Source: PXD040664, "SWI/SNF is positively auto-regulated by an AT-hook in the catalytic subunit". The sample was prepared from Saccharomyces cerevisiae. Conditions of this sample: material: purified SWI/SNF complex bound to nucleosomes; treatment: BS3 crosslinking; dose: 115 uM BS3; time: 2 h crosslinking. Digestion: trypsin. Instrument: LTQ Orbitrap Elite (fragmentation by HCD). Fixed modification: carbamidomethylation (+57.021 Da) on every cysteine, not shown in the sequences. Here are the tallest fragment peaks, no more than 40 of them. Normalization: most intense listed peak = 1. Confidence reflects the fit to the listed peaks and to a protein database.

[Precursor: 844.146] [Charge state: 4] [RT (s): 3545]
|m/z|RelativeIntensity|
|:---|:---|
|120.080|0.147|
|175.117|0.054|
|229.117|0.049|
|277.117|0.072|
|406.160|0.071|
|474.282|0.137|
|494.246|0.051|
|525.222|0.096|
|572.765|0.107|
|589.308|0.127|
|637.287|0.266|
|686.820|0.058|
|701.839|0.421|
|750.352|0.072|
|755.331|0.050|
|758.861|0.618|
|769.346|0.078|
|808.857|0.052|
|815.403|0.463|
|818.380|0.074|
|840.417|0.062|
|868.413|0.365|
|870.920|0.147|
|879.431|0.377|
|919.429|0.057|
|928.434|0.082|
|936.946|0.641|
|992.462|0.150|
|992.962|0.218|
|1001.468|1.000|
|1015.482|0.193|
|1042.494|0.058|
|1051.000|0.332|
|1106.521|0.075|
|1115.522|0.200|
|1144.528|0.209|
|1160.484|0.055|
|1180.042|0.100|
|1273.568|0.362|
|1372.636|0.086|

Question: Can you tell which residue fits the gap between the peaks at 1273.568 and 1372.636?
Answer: For a gap of 99.068, the match is valine (V), with residue mass 99.068.

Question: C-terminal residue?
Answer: That is arginine (R).

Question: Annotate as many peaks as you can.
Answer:
ion	m/z
imm. F	120.080
y1	175.117
internal EV	229.117
internal FE	277.117
internal FEE	406.160
y3	474.282
b4	525.222
b9(2+)	572.765
y4	589.308
b10(2+)	637.287
b11(2+)	686.820
y11(2+)	701.839
y12-NH3(2+)	750.352
y12(2+)	758.861
b6	769.346
b13(2+)	808.857
y13(2+)	815.403
y6	818.380
a7	840.417
b7	868.413
y14-NH3(2+)	870.920
y14(2+)	879.431
y7	919.429
y15-NH3(2+)	928.434
y15(2+)	936.946
y16-H2O(2+)	992.462
y16-NH3(2+)	992.962
y16(2+)	1001.468
b8	1015.482
y17-NH3(2+)	1042.494
y17(2+)	1051.000
y18-H2O(2+)	1106.521
y18(2+)	1115.522
b9	1144.528
y19(2+)	1180.042
b10	1273.568
b11	1372.636

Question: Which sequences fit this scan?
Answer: ICNHPFVFEEVEDQINPTRETNDDIWR
Conf.: 0.99
Close rivals: none found

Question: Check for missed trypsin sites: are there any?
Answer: 1, after R19.

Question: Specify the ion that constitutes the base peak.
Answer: Identity of m/z 1001.468: y16(2+) - the last 16 residues (EDQINPTRETNDDIWR), charge 2+.

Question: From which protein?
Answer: Transcription regulatory protein SNF2 (SNF2, P22082), residues 1058 to 1084.

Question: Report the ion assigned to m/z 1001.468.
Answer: The ion at m/z 1001.468 is y16(2+), corresponding to the last 16 residues (EDQINPTRETNDDIWR), charge 2+.